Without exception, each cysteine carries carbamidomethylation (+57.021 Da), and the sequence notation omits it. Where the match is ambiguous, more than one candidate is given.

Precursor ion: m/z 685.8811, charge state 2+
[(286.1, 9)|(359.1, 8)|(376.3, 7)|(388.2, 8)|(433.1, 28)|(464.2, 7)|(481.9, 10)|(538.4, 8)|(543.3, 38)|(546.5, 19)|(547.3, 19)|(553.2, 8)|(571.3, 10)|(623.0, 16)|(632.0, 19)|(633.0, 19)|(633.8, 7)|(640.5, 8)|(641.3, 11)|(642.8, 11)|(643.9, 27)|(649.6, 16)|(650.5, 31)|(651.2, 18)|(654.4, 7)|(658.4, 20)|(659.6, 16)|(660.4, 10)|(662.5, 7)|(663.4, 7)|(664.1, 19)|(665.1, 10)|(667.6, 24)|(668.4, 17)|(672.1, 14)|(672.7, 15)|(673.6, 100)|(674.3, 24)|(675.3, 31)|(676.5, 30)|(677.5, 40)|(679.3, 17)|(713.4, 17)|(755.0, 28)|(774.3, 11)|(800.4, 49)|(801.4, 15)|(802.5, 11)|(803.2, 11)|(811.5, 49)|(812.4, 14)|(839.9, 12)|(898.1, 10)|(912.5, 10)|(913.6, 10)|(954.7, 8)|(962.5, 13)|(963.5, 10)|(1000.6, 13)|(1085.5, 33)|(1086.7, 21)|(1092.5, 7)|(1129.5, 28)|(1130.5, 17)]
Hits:
#1 LQESISPEVLQK [near certain]
Modified residues: none
Formula: C60H103N15O21
Theoretical neutral mass: 1369.7453 Da
Share of listed intensity explained: 17%
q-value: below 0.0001
Peaks accounted for:
[(286.1, 9) (?)|(359.1, 8) (?)|(376.3, 7) (?)|(388.2, 8) (y3)|(433.1, 28) (?)|(464.2, 7) (?)|(481.9, 10) (?)|(538.4, 8) (?)|(543.3, 38) (?)|(546.5, 19) (?)|(547.3, 19) (?)|(553.2, 8) (b5-H2O)|(571.3, 10) (b5)|(623.0, 16) (?)|(632.0, 19) (?)|(633.0, 19) (?)|(633.8, 7) (?)|(640.5, 8) (b6-H2O)|(641.3, 11) (b6-NH3)|(642.8, 11) (?)|(643.9, 27) (?)|(649.6, 16) (?)|(650.5, 31) (?)|(651.2, 18) (?)|(654.4, 7) (?)|(658.4, 20) (b6)|(659.6, 16) (?)|(660.4, 10) (?)|(662.5, 7) (?)|(663.4, 7) (?)|(664.1, 19) (?)|(665.1, 10) (?)|(667.6, 24) (?)|(668.4, 17) (?)|(672.1, 14) (?)|(672.7, 15) (?)|(673.6, 100) (?)|(674.3, 24) (?)|(675.3, 31) (?)|(676.5, 30) (?)|(677.5, 40) (?)|(679.3, 17) (?)|(713.4, 17) (y6)|(755.0, 28) (?)|(774.3, 11) (?)|(800.4, 49) (y7)|(801.4, 15) (y7 iso1)|(802.5, 11) (?)|(803.2, 11) (?)|(811.5, 49) (?)|(812.4, 14) (?)|(839.9, 12) (?)|(898.1, 10) (?)|(912.5, 10) (?)|(913.6, 10) (?)|(954.7, 8) (?)|(962.5, 13) (?)|(963.5, 10) (?)|(1000.6, 13) (y9)|(1085.5, 33) (?)|(1086.7, 21) (?)|(1092.5, 7) (?)|(1129.5, 28) (y10)|(1130.5, 17) (y10 iso1)]

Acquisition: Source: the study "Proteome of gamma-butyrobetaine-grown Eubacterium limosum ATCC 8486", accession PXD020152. Biological source: Eubacterium limosum. Sample details: strain: ATCC 8486; genome: CP019962.1; material: cells; treatment: gamma-butyrobetaine as growth substrate; dose: 50 mM; medium: defined anaerobic low salt medium. The digest was prepared with trypsin. Spectra were acquired on Orbitrap Fusion. MS2 resolution: low (0.5 m/z tolerance).